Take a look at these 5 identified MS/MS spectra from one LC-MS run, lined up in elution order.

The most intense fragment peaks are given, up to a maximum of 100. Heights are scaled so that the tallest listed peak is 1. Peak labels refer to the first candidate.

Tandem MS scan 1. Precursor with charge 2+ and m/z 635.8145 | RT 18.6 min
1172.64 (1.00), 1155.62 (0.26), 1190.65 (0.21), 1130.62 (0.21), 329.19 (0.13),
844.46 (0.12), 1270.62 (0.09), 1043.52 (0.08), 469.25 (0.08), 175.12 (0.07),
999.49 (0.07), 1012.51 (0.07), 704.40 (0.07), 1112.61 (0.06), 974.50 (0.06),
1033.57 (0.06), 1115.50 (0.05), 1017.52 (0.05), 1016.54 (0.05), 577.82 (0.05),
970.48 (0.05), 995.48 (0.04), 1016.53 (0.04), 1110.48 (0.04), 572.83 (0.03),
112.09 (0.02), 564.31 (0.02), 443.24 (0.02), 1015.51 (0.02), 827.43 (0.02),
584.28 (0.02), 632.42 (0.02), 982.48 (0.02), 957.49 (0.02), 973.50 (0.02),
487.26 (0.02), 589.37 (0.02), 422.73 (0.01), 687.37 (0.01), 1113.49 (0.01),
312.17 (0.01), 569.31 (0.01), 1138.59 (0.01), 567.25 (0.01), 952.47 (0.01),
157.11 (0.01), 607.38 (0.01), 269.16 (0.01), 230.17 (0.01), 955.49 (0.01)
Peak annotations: 112.09: immonium R-NH3, 157.11: y1-H2O, 175.12: y1, 312.17: y3-NH3, 329.19: y3, 422.73: b5-H3PO4++, 469.25: y5-H3PO4, 584.28: y6-H3PO4, 589.37: b2, 687.37: b3-NH3, 704.40: b3, 844.46: b5-H3PO4, 1270.62: p
Candidates:
* (tmtpro)-QRDAS(ph)PGR (98%)
Precursor error: -0.6 ppm | Matched intensity: 20% | Protein match: Synapsin-1 (Syn1, P09951) | Residues: 421-428

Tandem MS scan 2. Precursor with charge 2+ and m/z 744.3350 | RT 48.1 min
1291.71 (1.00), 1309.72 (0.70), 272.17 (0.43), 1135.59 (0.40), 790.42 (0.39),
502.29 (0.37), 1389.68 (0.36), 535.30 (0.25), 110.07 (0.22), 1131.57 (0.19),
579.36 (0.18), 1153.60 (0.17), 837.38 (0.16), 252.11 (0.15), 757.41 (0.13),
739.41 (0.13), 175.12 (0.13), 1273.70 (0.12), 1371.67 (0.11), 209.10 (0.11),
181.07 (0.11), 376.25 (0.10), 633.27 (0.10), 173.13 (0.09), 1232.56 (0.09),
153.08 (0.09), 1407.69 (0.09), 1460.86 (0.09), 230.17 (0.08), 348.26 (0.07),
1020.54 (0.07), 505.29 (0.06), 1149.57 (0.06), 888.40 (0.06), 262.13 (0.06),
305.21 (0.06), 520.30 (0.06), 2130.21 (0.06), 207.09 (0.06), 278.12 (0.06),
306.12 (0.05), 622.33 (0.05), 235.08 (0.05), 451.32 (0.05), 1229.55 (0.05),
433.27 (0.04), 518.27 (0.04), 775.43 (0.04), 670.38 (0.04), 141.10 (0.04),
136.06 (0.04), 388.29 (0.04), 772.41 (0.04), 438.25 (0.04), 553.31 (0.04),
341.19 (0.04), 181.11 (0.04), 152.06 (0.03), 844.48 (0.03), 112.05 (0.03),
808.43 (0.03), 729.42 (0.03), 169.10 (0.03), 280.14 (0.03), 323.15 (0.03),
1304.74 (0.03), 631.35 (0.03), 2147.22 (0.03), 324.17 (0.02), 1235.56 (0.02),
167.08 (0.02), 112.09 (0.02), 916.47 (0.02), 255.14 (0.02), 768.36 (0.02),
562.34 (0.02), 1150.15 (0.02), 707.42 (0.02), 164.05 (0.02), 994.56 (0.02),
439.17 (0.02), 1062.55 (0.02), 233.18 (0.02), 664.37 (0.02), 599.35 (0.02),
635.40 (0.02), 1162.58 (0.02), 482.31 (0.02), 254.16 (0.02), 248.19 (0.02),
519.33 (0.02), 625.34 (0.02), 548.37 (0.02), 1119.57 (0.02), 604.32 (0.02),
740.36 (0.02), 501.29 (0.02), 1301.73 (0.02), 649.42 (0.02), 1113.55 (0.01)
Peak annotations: 112.09: immonium R-NH3, 175.12: y1, 254.16: y2-H2O, 255.14: y2-NH3, 272.17: y2, 305.21: whole tag, 341.19: y3-H3PO4, 348.26: a1, 376.25: b1, 433.27: b2, 438.25: y4-H3PO4, 439.17: y3, 502.29: b3-H3PO4, 535.30: y5-H3PO4, 599.35: b4-H3PO4, 622.33: y6-H3PO4, 633.27: y5, 670.38: b5-H3PO4, 740.36: a5, 757.41: b6-H3PO4, 768.36: b5, 790.42: y8-H3PO4, 837.38: b6-H2O, 888.40: y8
Candidates:
* (tmtpro)-AGS(ph)PASPPS(ph)PR (99%)
Precursor error: +0.8 ppm | Matched intensity: 29% | Protein match: U7 snRNA-associated Sm-like protein LSm11 (Lsm11, A6HDQ3) | Residues: 13-23

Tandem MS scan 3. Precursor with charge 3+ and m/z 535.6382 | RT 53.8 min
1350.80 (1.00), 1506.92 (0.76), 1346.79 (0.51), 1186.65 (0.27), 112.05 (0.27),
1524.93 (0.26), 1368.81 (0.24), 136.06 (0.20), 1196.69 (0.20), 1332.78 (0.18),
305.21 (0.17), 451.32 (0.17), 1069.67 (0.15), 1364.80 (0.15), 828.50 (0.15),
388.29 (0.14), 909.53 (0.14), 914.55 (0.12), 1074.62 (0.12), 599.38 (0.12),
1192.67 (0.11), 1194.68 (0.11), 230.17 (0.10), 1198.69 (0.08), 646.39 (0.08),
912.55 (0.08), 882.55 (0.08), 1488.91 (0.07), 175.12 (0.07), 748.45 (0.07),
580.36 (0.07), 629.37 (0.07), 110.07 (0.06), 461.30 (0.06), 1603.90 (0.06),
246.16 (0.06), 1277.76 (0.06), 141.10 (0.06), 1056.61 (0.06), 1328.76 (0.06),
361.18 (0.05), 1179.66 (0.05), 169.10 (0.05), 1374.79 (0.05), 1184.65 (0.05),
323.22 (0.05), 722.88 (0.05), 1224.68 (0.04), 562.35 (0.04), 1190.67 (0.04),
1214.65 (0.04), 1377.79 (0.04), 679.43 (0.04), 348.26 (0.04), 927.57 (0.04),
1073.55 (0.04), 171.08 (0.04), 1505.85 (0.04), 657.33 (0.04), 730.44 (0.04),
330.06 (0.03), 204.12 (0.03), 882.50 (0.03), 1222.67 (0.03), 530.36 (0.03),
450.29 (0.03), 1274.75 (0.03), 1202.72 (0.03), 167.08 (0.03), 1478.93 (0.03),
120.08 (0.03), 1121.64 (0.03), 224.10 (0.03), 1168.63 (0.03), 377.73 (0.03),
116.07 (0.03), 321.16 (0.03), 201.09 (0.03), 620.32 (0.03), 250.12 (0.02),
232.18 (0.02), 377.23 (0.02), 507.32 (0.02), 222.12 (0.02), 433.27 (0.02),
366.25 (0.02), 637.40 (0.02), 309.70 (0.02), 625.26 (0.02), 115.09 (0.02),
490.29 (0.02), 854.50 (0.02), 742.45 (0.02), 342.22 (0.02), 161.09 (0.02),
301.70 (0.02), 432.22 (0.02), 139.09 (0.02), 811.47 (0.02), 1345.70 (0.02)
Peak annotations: 305.21: whole tag, 451.32: y1, 490.29: b2, 562.35: y2-H2O, 580.36: y2, 629.37: b3-NH3, 646.39: b3, 679.43: y3, 742.45: b4-NH3, 748.45: y4-H3PO4, 828.50: b5-H3PO4, 927.57: b6-H3PO4, 1056.61: b7-H3PO4
Candidates:
* (tmtpro)-GQRLS(ph)VEK(tmtpro) (90%)
Precursor error: -1.0 ppm | Matched intensity: 11% | Protein match: Rho GTPase activating protein 31 (Arhgap31, D4A987) | Residues: 331-338

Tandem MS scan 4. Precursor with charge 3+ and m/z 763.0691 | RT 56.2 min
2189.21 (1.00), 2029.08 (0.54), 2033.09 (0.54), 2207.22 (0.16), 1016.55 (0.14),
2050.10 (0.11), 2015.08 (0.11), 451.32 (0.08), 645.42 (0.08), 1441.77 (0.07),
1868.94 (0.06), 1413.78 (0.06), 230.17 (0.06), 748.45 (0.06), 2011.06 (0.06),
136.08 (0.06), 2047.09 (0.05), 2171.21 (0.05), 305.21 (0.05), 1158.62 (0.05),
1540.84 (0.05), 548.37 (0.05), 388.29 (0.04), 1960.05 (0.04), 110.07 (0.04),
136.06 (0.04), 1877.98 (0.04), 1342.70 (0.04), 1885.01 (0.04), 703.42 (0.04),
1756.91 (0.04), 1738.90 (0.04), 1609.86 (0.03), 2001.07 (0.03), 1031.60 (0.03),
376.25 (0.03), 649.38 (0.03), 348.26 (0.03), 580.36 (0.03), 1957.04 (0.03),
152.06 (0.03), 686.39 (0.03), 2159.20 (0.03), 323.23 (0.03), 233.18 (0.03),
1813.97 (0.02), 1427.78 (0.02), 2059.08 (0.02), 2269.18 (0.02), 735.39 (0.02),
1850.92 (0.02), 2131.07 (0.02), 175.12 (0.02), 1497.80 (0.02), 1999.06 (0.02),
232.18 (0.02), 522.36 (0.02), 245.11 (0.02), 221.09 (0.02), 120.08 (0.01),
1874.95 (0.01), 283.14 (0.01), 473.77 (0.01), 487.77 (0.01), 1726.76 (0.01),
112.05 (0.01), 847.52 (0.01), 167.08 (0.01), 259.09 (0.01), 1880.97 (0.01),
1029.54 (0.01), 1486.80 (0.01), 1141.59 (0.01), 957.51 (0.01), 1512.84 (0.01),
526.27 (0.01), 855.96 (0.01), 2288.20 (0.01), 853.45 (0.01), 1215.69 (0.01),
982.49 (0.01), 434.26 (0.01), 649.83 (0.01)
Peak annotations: 305.21: whole tag, 348.26: a1, 376.25: b1, 451.32: y1, 487.77: b8++, 580.36: y2, 649.38: y3-H3PO4, 686.39: b5-NH3, 703.42: b5, 748.45: y4-H3PO4, 847.52: y5-H3PO4, 957.51: b8-NH3, 1031.60: y7-H3PO4, 1141.59: b10-NH3, 1158.62: b10, 1215.69: y9-H3PO4, 1342.70: b12, 1413.78: a13, 1441.77: b13, 1486.80: y12-H3PO4, 1512.84: a14, 1540.84: b14, 1609.86: b15-H3PO4, 1738.90: b16-H3PO4, 1813.97: y16-H3PO4
Candidates:
* (tmtpro)-AGGGRPSSPSPSVVS(ph)EK(tmtpro) (99%)
Precursor error: -0.5 ppm | Matched intensity: 18% | Protein match: Calcium-dependent secretion activator 1 (Cadps, Q62717) | Residues: 82-98

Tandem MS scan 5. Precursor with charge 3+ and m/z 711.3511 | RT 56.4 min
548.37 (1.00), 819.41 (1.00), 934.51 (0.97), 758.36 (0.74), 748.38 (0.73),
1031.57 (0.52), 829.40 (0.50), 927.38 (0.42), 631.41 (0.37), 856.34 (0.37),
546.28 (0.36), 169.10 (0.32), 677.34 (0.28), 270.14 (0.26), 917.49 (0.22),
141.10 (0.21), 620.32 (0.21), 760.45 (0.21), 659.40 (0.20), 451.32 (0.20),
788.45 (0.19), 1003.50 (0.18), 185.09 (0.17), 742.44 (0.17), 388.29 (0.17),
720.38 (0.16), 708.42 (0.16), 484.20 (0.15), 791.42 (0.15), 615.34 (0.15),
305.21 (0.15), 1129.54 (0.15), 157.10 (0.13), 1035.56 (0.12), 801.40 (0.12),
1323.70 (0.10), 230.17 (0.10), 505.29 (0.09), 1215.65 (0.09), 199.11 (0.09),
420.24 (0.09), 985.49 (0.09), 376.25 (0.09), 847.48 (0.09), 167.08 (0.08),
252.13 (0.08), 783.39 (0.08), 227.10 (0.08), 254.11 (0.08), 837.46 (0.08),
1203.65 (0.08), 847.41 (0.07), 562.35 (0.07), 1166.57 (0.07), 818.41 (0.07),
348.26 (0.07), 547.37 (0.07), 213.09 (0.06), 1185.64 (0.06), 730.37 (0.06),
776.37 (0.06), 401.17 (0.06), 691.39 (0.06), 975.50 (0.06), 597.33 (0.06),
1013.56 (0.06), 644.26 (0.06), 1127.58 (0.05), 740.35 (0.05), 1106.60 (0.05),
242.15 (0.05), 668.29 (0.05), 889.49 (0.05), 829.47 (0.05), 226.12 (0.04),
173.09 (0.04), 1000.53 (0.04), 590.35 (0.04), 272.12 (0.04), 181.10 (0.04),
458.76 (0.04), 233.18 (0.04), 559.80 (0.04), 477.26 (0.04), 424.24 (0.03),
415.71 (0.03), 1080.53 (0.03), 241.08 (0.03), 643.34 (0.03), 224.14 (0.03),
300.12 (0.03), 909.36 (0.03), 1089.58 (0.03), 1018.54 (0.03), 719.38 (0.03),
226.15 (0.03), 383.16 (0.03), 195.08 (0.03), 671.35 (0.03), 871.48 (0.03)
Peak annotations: 141.10: internal AP-CO, 157.10: internal PS-CO, 167.08: internal PS-H2O, 169.10: internal AP, 185.09: internal PS, 254.11: internal SPS-H2O, 272.12: internal SPS, 305.21: whole tag, 348.26: a1, 376.25: b1, 401.17: internal PSSE, 424.24: y5-H3PO4++, 451.32: y1, 505.29: b2, 548.37: y2, 559.80: y8-H3PO4++, 620.32: b3, 631.41: y3-H3PO4, 677.34: b4, 720.38: a5, 730.37: b5-H2O, 748.38: b5, 760.45: y4-H3PO4, 791.42: a6, 801.40: b6-H2O, 819.41: b6, 847.48: y5-H3PO4, 934.51: y6-H3PO4, 975.50: a8, 985.49: b8-H2O, 1003.50: b8, 1031.57: y7-H3PO4, 1129.54: y7, 1215.65: y9-H3PO4
Candidates:
* (tmtpro)-AEDGAAPSPSSET(ph)PK(tmtpro) (98%)
Precursor error: -0.8 ppm | Matched intensity: 54% | Protein match: Myristoylated alanine-rich C-kinase substrate (Marcks, P30009) | Residues: 131-145

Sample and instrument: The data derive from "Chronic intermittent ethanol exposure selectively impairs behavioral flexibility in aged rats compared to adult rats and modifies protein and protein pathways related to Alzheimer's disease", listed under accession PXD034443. The sample was obtained from Rattus norvegicus. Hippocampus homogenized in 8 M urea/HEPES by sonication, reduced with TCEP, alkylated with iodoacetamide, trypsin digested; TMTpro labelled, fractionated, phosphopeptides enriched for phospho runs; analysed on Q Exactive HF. Digestion: trypsin. Which instrument? Q Exactive HF.